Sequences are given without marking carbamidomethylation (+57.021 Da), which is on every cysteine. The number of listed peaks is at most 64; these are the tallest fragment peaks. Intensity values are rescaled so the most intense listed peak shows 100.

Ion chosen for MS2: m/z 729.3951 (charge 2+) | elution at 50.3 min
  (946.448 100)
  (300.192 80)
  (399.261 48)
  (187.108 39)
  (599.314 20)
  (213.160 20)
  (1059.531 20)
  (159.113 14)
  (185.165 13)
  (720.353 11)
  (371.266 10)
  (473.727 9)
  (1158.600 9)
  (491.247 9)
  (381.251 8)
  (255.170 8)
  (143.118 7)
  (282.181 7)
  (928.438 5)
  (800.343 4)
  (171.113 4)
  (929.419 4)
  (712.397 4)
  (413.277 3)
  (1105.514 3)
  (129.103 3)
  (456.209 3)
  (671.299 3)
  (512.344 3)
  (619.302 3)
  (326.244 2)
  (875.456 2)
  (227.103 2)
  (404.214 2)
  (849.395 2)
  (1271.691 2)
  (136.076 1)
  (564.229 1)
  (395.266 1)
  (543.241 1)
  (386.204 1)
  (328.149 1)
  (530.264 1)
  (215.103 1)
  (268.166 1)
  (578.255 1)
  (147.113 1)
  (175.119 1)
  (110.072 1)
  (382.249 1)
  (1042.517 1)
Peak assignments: y1 = 147.11; y3 = 404.21; y4 = 491.25; y5 = 619.30; y6 = 720.35; y7 = 849.40; y8 = 946.45; y8++ = 473.73; y9 = 1059.53; y9++ = 530.26; y10 = 1158.60; y11 = 1271.69; b2 = 187.11; b3 = 300.19; b4 = 399.26; b5 = 512.34; y1-H2O = 129.10; y3-H2O = 386.20; y8-H2O = 928.44; y8-NH3 = 929.42; b3-H2O = 282.18; b4-H2O = 381.25; a2 = 159.11; a4 = 371.27; int. VI-CO = 185.17; int. VI = 213.16; int. PE = 227.10; int. IVI = 326.24; int. PET = 328.15; int. PETQ = 456.21; int. PETQS = 543.24; int. PETQSQ = 671.30
Call: SVIVIPETQSQEK
P(correct): 0.99
Alternative assignments: n/a
Chemical formula: C63H108N16O23
Theoretical neutral mass: 1456.7773 Da
Intensity explained: 87%
Taxon: Paracoccus denitrificans
Precursor neutral mass: 1456.776 Da
Order not shown by the fragments: S1-V2, Q11-E12

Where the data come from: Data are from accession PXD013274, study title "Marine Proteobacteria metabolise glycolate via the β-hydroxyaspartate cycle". Taxon: Paracoccus denitrificans PD1222. Proteolysis: trypsin. Data were collected on Q Exactive.